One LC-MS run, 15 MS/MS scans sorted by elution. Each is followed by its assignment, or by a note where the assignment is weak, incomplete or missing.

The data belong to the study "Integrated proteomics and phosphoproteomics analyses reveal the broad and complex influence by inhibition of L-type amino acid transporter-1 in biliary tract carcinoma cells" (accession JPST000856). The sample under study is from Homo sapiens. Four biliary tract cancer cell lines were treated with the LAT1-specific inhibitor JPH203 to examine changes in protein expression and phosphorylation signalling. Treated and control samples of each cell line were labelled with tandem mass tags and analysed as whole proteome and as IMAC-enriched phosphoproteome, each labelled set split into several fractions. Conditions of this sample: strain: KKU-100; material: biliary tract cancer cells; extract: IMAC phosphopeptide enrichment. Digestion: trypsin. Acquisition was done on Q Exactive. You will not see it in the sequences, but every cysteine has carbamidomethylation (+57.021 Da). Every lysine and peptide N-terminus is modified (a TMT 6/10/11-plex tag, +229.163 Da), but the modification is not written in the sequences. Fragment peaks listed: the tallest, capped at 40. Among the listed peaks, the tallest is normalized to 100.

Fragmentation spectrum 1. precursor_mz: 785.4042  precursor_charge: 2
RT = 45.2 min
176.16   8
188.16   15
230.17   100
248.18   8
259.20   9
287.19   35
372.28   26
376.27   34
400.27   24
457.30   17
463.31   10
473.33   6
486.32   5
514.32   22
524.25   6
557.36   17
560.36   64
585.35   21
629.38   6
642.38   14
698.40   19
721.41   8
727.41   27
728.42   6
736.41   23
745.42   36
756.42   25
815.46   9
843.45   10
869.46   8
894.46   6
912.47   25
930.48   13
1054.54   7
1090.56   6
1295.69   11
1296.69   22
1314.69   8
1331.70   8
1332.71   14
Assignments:
y1	376.27
y2	463.31
y3	560.36
b1	287.19
b2	400.27
b3	457.30
b4	514.32
b5	585.35
b6	642.38
b8	756.42
b9	843.45
y4-H3PO4	629.38
b10-H3PO4	912.47
a1	259.20
a2	372.28
a4	486.32
a5	557.36
a8	728.42
a9	815.46
p-H3PO4++	736.41
whole tag	230.17
Leading candidate: GLGGAGGGSS(ph)PSK (99%)
Modified residues: phosphorylation on S10; Backbone bonds with an ion: 11 of 12; Organism: Homo sapiens; Order taken from the database: none

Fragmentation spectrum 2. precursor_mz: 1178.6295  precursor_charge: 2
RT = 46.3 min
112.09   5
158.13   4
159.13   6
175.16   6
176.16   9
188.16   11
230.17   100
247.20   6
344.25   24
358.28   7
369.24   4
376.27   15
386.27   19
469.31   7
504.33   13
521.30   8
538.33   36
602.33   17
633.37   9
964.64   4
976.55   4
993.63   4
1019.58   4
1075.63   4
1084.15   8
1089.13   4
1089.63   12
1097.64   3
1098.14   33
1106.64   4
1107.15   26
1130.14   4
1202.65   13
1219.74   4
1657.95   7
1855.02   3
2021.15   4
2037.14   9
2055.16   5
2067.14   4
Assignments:
y1	376.27
y2	504.33
y3	633.37
y6	976.55
y8	1202.65
b1	386.27
b2-CH4SO	469.31
b3-H3PO4	602.33
a1	358.28
Imm-R-NH3	112.09
whole tag	230.17
Leading candidate: RM(ox)S(ph)PKPELTEEQK (99%)
Modified residues: oxidation on M2 and phosphorylation on S3; Backbone bonds with an ion: 6 of 12; Organism: Homo sapiens; Order taken from the database: M2-K5, P6-E7, L8-E10

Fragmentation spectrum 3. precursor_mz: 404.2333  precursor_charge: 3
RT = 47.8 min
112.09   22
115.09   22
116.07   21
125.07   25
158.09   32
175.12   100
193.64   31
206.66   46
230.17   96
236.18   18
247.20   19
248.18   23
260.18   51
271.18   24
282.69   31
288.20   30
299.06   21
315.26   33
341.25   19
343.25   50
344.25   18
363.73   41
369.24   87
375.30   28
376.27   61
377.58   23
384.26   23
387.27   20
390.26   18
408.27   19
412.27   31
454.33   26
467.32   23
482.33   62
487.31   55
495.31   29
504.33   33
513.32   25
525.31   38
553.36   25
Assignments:
y1	175.12
y2	288.20
y3	387.27
b1++	193.64
y1-NH3	158.09
y2-NH3	271.18
b2-NH3	482.33
b3-NH3	553.36
b5-H3PO4++	363.73
Imm-R-NH3	112.09
whole tag	230.17
Leading candidate: RLASS(ph)VLR (70%); alternatively RLAS(ph)SVLR (30%)
The fragments leave the site open.
Organism: Homo sapiens

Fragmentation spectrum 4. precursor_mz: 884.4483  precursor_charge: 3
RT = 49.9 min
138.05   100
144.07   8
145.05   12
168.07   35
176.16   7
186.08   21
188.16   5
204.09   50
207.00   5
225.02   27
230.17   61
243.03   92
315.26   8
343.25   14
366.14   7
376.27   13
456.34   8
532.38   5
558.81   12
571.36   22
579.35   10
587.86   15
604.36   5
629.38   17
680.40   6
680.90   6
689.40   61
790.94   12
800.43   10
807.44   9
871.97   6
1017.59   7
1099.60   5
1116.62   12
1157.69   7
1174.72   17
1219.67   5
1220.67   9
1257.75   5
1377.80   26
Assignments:
y1	376.27
y2	532.38
y8	1116.62
y8++	558.81
y8-NH3	1099.60
whole tag	230.17
Leading candidate: TS(ph)SKESS(ph)PIPSPTSDRK (10%); alternatively TSS(ph)KESS(ph)PIPSPTSDRK (10%); alternatively TS(ph)SKES(ph)SPIPSPTSDRK (5%); alternatively TSSKES(ph)S(ph)PIPSPTSDRK (5%); alternatively other (70%)
The fragments leave the site open.

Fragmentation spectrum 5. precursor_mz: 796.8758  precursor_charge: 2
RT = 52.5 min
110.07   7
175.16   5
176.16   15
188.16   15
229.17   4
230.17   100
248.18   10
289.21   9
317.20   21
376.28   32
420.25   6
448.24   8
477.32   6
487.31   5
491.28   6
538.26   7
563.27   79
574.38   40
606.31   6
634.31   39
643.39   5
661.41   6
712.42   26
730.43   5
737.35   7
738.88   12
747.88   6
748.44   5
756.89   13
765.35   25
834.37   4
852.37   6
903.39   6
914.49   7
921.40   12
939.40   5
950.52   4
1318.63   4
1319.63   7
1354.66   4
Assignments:
y1	376.28
y2	477.32
y3	574.38
b1	317.20
b2	448.24
b3	563.27
b4	634.31
b5	765.35
b6	852.37
y4-H3PO4	643.39
y5-H3PO4	730.43
b6-H2O	834.37
b7-H3PO4	921.40
a1	289.21
a2	420.25
a4	606.31
a5	737.35
p-H3PO4++	747.88
whole tag	230.17
Leading candidate: SMDAMSS(ph)PTK (80%); alternatively SMDAMS(ph)SPTK (20%)
The fragments leave the site open.
Organism: Homo sapiens

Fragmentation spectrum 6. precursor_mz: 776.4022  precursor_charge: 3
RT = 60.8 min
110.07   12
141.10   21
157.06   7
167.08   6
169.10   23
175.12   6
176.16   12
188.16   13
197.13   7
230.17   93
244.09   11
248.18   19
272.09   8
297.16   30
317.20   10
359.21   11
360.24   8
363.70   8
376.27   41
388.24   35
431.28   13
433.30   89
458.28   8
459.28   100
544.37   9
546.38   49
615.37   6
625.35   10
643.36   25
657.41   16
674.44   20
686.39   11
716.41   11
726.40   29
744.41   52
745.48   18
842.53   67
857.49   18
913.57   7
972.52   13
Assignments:
y1	376.27
y2	433.30
y3	546.38
y4	674.44
y5	745.48
y6	842.53
y7	913.57
b1	317.20
b2	388.24
b3	459.28
b5	643.36
b6	744.41
b7	857.49
b8	972.52
y4-NH3	657.41
b5-H2O	625.35
b6-H2O	726.40
a2	360.24
a3	431.28
a5	615.37
a6	716.41
int(AP-CO)	141.10
int(AP)	169.10
int(PAQ)	297.16
whole tag	230.17
Leading candidate: SAAPSTLDSS(ph)STAPAQLGK (30%); alternatively SAAPSTLDS(ph)SSTAPAQLGK (30%); alternatively SAAPSTLDSSS(ph)TAPAQLGK (25%); alternatively SAAPSTLDSSST(ph)APAQLGK (10%)
The fragments leave the site open.
Organism: Homo sapiens

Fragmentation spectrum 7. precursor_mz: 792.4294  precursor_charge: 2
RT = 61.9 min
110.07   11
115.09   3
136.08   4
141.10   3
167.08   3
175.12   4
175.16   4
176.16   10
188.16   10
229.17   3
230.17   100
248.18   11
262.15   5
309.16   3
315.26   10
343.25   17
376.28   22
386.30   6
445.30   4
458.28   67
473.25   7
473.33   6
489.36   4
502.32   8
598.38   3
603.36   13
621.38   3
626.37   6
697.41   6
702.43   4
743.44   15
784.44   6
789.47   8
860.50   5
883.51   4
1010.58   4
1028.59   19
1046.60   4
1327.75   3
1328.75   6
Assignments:
y1	376.28
b1	343.25
b2	458.28
b4	626.37
b5	697.41
b6	784.44
b7	883.51
y2-H3PO4	445.30
y3-H3PO4	502.32
y4-H3PO4	603.36
y5-H3PO4	702.43
y6-H3PO4	789.47
y7-H3PO4	860.50
y9-H3PO4	1028.59
a1	315.26
a4	598.38
p-H3PO4++	743.44
whole tag	230.17
Leading candidate: LDPAASVTGS(ph)K (95%)
Modified residues: phosphorylation on S10; Backbone bonds with an ion: 7 of 10; Organism: Homo sapiens; Order taken from the database: P3-A4, T8-S10

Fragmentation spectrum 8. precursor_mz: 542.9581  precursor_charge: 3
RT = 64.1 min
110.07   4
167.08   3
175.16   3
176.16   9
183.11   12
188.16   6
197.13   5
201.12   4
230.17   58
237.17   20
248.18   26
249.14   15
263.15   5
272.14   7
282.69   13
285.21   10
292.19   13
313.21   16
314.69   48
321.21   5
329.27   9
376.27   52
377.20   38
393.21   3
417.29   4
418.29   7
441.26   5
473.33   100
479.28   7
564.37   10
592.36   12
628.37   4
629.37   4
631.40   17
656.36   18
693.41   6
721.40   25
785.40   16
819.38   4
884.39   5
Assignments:
y1	376.27
y2	473.33
y2++	237.17
y4	631.40
b1	377.20
b4-H3PO4	656.36
b5-H3PO4	785.40
b5-CH4SO	819.38
int(IS-H2O)	183.11
int(IS)	201.12
whole tag	230.17
Leading candidate: M(ox)PS(ph)LEISAPK (99%)
Modified residues: oxidation on M1 and phosphorylation on S3; Backbone bonds with an ion: 4 of 9; Organism: Homo sapiens; Order taken from the database: P2-I6, S7-A8

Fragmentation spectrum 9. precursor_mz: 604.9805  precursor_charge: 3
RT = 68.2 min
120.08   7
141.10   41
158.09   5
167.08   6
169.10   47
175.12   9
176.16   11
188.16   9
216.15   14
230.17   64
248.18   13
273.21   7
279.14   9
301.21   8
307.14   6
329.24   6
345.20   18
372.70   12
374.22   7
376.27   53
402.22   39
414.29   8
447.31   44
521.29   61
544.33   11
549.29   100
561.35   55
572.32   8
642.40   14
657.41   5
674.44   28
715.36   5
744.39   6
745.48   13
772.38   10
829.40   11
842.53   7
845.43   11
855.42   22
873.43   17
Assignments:
y1	376.27
y2	447.31
y3	561.35
y4	674.44
y5	745.48
y6	842.53
b1	345.20
b2	402.22
b3	549.29
y3-NH3	544.33
y4-NH3	657.41
b5-H2O	715.36
b6-H2O	772.38
b7-H3PO4	873.43
a2	374.22
a3	521.29
p-H3PO4+++	572.32
int(PA-CO)	141.10
int(PA)	169.10
Imm-F	120.08
whole tag	230.17
Leading candidate: DGFPSGT(ph)PALNAK (55%); alternatively DGFPS(ph)GTPALNAK (40%)
The fragments leave the site open.
Organism: Homo sapiens

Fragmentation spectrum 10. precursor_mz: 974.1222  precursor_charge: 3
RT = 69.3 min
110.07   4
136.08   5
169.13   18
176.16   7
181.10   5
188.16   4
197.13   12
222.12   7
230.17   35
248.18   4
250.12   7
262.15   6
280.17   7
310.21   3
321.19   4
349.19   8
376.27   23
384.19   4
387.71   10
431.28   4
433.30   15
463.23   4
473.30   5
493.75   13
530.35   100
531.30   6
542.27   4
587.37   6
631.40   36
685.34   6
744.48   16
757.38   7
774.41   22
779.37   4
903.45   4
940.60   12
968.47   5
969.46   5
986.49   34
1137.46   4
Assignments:
y1	376.27
y2	433.30
y3	530.35
y4	631.40
y5	744.48
y7	940.60
b2	473.30
b4	774.41
b4++	387.71
b5	903.45
b3-H2O++	321.19
b4-NH3	757.38
b6-H3PO4	986.49
b6-H3PO4++	493.75
b7-H3PO4++	542.27
b10-H3PO4++	685.34
b12-H3PO4++	779.37
int(PV-CO)	169.13
int(PV)	197.13
int(PVL)	310.21
int(PASQ)	384.19
whole tag	230.17
Leading candidate: SRWDET(ph)PASQMGGST(ph)PVLTPGK (75%); alternatively SRWDET(ph)PASQMGGS(ph)TPVLTPGK (15%)
The fragments leave the site open.
Organism: Homo sapiens

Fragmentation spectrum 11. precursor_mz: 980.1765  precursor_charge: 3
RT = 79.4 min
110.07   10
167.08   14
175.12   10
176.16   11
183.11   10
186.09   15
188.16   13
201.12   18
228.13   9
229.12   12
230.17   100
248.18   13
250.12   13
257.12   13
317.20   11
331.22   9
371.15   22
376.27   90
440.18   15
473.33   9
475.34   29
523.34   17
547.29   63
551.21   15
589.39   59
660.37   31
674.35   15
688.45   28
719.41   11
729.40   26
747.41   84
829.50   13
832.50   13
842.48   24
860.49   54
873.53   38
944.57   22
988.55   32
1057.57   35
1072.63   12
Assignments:
y1	376.27
y2	475.34
y3	589.39
y4	688.45
y6	873.53
y7	944.57
y8	1072.63
b1	331.22
b3	547.29
b4	660.37
b5	747.41
b6	860.49
b7	988.55
b5-H2O	729.40
b6-H2O	842.48
b8-H3PO4	1057.57
a5	719.41
a6	832.50
int(LS-H2O)	183.11
int(GQ)	186.09
int(LS)	201.12
int(VQ)	228.13
int(DL)	229.12
int(QAG)	257.12
int(PSAD)	371.15
whole tag	230.17
Leading candidate: TTDLSIQS(ph)PSADLEVQAGQVNVK (95%)
Modified residues: phosphorylation on S8; Backbone bonds with an ion: 13 of 22; Organism: Homo sapiens; Order taken from the database: T2-D3, S8-V15, G18-Q19

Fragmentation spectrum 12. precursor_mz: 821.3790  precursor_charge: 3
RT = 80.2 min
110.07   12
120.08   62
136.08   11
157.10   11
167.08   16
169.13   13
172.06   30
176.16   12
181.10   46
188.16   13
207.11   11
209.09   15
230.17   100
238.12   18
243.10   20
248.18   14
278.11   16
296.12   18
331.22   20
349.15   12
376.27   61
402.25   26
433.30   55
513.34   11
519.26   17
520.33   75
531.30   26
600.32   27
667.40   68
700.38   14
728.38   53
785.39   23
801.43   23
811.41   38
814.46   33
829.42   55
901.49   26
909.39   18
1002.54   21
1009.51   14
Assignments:
y1	376.27
y2	433.30
y3	520.33
y4	667.40
y5	814.46
y6	901.49
y7	1002.54
b1	331.22
b2	402.25
b3	531.30
b4-H3PO4	600.32
b5-H3PO4	728.38
b6-H3PO4	829.42
b6-H2O	909.39
Imm-F	120.08
whole tag	230.17
Leading candidate: TAES(ph)QTPT(ph)PSATSFFSGK (75%); alternatively TAES(ph)QTPTPS(ph)ATSFFSGK (10%); alternatively TAESQT(ph)PT(ph)PSATSFFSGK (10%)
The fragments leave the site open.
Organism: Homo sapiens

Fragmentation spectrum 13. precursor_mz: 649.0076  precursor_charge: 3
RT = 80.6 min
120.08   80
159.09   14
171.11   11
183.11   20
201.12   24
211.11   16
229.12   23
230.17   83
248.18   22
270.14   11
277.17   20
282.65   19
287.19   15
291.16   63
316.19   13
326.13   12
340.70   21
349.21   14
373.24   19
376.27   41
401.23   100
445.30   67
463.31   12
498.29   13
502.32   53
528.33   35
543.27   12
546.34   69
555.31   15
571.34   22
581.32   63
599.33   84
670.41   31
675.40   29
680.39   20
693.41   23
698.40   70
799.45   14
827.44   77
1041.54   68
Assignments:
y1	376.27
y2	543.27
b1	287.19
b2	401.23
b3	498.29
b4	599.33
b5	698.40
b6	827.44
b8	1041.54
y2-H3PO4	445.30
y3-H3PO4	546.34
y4-H3PO4	693.41
b4-H2O	581.32
b5-H2O	680.39
a2	373.24
a4	571.34
a5	670.41
a6	799.45
int(TV-H2O)	183.11
int(TV)	201.12
int(VE-H2O)	211.11
int(VE)	229.12
Imm-F	120.08
whole tag	230.17
Leading candidate: GNPTVEVDLFTS(ph)K (95%)
Modified residues: phosphorylation on S12; Backbone bonds with an ion: 9 of 12; Organism: Homo sapiens; Order taken from the database: V7-D8, L9-T11

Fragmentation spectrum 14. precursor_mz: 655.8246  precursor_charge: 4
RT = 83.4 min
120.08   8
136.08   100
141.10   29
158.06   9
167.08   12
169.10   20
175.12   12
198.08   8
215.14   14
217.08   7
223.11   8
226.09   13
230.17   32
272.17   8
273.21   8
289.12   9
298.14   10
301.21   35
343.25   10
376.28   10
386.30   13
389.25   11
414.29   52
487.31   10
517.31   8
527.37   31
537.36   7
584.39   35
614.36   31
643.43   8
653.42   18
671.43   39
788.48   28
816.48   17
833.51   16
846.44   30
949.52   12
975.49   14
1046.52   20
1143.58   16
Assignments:
y1	175.12
y3	389.25
y4	517.31
y5	614.36
b1	301.21
b2	414.29
b3	527.37
b4	584.39
b5	671.43
b7	949.52
y7-H3PO4	846.44
y8-H3PO4	975.49
y9-H3PO4	1046.52
y10-H3PO4	1143.58
b5-H2O	653.42
b6-H2O	816.48
a1	273.21
a2	386.30
a5	643.43
int(PA-CO)	141.10
int(PA)	169.10
int(LT)	215.14
int(SE)	217.08
int(PAE)	298.14
Imm-Y	136.08
whole tag	230.17
Leading candidate: AILGSYDSELTPAEYS(ph)PQLTR (99%)
Modified residues: phosphorylation on S16; Backbone bonds with an ion: 10 of 20; Organism: Homo sapiens; Order taken from the database: Y6-D7, S8-S16, L19-T20

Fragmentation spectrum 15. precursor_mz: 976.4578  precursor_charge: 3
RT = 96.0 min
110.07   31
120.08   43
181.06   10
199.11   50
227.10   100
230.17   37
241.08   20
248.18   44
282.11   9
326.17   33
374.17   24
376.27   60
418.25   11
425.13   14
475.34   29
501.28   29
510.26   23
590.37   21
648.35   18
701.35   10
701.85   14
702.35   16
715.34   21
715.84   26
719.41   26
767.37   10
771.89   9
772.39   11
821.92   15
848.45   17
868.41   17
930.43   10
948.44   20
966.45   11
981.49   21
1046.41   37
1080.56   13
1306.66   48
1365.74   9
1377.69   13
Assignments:
y4	510.26
y6	767.37
y7	868.41
y8	981.49
y9	1080.56
y11	1306.66
y12	1377.69
b2	418.25
b3-H3PO4	501.28
b4-H3PO4	648.35
b7-H3PO4	966.45
b7-H2O	1046.41
int(PEV)	326.17
int(PEF)	374.17
Imm-F	120.08
whole tag	230.17
Leading candidate: TST(ph)FCGTPEFLAPEVLTQEAYTR (75%); alternatively TS(ph)TFCGTPEFLAPEVLTQEAYTR (5%); alternatively TSTFCGT(ph)PEFLAPEVLTQEAYTR (5%)
The fragments leave the site open.
Organism: Homo sapiens